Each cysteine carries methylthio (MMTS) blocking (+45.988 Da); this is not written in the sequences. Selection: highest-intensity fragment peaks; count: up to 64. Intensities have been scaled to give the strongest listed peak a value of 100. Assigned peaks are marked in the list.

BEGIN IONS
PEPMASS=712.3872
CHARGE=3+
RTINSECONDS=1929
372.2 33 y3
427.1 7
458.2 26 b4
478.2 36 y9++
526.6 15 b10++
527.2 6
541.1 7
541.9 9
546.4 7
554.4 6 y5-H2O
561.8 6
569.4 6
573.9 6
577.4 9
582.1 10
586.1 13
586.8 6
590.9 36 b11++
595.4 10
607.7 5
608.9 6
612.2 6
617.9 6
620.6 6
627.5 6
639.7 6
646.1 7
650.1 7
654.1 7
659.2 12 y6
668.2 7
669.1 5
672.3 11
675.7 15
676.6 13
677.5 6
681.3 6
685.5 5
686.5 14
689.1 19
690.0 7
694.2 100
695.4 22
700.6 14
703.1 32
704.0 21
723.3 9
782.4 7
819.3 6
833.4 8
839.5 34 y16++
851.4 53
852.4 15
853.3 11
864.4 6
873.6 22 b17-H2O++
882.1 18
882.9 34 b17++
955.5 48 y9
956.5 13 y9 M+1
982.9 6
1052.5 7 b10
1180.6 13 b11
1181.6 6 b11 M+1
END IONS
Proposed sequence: KTEVPVQAQAQPAQSTVPQK
Probability correct: 99%
Other possibilities: none in contention
PTMs: none | Theoretical neutral mass: 2134.1382 Da | Precursor mass error: +0.7 ppm | Bond coverage: 5 of 19 | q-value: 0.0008 | From protein: Prion-like-(Q/N-rich)-domain-bearing protein (CELE_Y43F8B.1, B7FAR9) | Residues: 308-327 | Species: Caenorhabditis elegans | Residues whose order the peaks leave open: K1-V4, P5-A10, P12-Q14, S15-V17, P18-K20

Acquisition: Species in the dataset: Caenorhabditis elegans and Homo sapiens. Recorded for this sample: material: whole worms; genotype: HA::PAQR-2 (endogenous tag); extract: anti-HA immunoprecipitate; method: Orbitrap Fusion, CID ion trap. Digestion was done with trypsin. The fragmentation method was CID. Expect fragment mass errors of up to 0.5 m/z.